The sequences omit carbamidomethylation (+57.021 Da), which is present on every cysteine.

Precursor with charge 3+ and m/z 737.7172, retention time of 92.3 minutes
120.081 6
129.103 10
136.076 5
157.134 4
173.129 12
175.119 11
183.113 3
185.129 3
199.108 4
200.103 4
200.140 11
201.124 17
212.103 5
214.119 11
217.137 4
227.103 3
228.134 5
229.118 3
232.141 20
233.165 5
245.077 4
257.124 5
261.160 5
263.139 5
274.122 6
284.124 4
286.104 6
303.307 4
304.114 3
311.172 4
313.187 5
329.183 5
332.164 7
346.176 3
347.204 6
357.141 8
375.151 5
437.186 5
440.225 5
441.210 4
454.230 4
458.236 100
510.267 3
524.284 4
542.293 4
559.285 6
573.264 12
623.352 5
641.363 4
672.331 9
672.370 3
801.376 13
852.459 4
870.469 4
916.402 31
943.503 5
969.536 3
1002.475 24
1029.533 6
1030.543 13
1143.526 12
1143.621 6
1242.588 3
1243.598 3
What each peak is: {"157.134": "a2", "175.119": "y1", "185.129": "b2", "199.108": "PE-CO internal", "200.103": "AQ internal", "200.140": "NI-CO internal", "214.119": "VN internal", "227.103": "PE internal", "228.134": "NI internal", "229.118": "ID internal", "232.141": "y2", "245.077": "DE internal", "257.124": "QQ internal", "284.124": "PEG internal", "311.172": "QTV-H2O internal", "313.187": "b3", "329.183": "QTV internal", "440.225": "y4-H2O", "441.210": "y4-NH3", "458.236": "y4", "524.284": "b5-H2O", "542.293": "b5", "573.264": "y5", "623.352": "b6-H2O", "641.363": "b6", "672.331": "y6", "801.376": "y7", "852.459": "b9-H2O", "870.469": "b9", "916.402": "y8", "969.536": "b10", "1143.526": "y10", "1242.588": "y11", "1243.598": "y11 13C"}
Proposed peptide: LAQQTVATGVVNIDEVDPEGR (99%)
Calculated monoisotopic mass: 2210.1179 Da
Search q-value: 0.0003
Protein match: Lamin-B2 (Lmnb2, P21619)
Species: Mus musculus
Order taken from the database: L1-A2, Q4-T5, A7-G9, N12-I13, P18-E19
Likely interfering peptide: SIMISGNVLPDATR, charge 2, m/z 737.39; its peaks: b2 201.124, b3 332.164, y3 347.204, y5 559.285, y6 672.370, y10 1029.533

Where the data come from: In terms of species, the sample is from Mus musculus. The sample: strain: C57BL/6J; material: isolated lung alveolar type 2 cells; genotype: wild type (WT/CreERT). Digested with trypsin. Spectra were recorded on Q Exactive HF using HCD fragmentation.